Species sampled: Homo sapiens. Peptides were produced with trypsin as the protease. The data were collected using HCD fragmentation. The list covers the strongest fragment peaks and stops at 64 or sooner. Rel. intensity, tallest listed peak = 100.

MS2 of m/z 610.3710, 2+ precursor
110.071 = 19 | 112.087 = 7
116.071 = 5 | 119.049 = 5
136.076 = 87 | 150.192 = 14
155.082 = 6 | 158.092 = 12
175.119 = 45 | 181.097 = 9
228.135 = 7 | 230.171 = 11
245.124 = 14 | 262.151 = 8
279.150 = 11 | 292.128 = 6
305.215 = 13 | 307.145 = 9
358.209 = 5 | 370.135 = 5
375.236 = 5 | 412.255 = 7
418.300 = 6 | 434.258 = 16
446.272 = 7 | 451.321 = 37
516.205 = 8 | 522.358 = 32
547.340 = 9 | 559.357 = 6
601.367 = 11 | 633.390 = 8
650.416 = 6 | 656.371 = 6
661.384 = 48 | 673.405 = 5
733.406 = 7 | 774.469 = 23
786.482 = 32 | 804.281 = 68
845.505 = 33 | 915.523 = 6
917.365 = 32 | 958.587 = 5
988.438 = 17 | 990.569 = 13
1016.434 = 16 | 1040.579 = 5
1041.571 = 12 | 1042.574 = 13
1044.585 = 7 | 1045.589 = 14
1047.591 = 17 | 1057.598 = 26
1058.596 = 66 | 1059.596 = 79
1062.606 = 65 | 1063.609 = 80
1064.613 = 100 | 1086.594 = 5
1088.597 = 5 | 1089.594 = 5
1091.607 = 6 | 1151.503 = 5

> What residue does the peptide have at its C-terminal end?
Arginine, written R.

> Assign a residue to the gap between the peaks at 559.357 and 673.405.
A gap of 114.048 fits asparagine (N), residue mass 114.043.

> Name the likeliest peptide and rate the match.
{"(+304.21)-ELNLAISR": "confident"}

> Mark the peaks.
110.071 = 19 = none | 112.087 = 7 = imm. R-NH3
116.071 = 5 = none | 119.049 = 5 = none
136.076 = 87 = none | 150.192 = 14 = none
155.082 = 6 = none | 158.092 = 12 = y1-NH3
175.119 = 45 = y1 | 181.097 = 9 = none
228.135 = 7 = none | 230.171 = 11 = none
245.124 = 14 = y2-NH3 | 262.151 = 8 = y2
279.150 = 11 = none | 292.128 = 6 = none
305.215 = 13 = tag ion | 307.145 = 9 = none
358.209 = 5 = y3-NH3 | 370.135 = 5 = none
375.236 = 5 = y3 | 412.255 = 7 = int. LNLA
418.300 = 6 = none | 434.258 = 16 = b1
446.272 = 7 = y4 | 451.321 = 37 = none
516.205 = 8 = none | 522.358 = 32 = none
547.340 = 9 = b2 | 559.357 = 6 = y5
601.367 = 11 = parent-H2O^2 | 633.390 = 8 = a3
650.416 = 6 = none | 656.371 = 6 = y6-NH3
661.384 = 48 = b3 | 673.405 = 5 = y6
733.406 = 7 = none | 774.469 = 23 = b4
786.482 = 32 = y7 | 804.281 = 68 = none
845.505 = 33 = b5 | 915.523 = 6 = none
917.365 = 32 = none | 958.587 = 5 = b6
988.438 = 17 = none | 990.569 = 13 = none
1016.434 = 16 = none | 1040.579 = 5 = none
1041.571 = 12 = none | 1042.574 = 13 = none
1044.585 = 7 = none | 1045.589 = 14 = none
1047.591 = 17 = none | 1057.598 = 26 = none
1058.596 = 66 = none | 1059.596 = 79 = none
1062.606 = 65 = none | 1063.609 = 80 = none
1064.613 = 100 = none | 1086.594 = 5 = none
1088.597 = 5 = none | 1089.594 = 5 = none
1091.607 = 6 = none | 1151.503 = 5 = none

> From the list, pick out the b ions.
b1, b2, b3, b4, b5 and b6.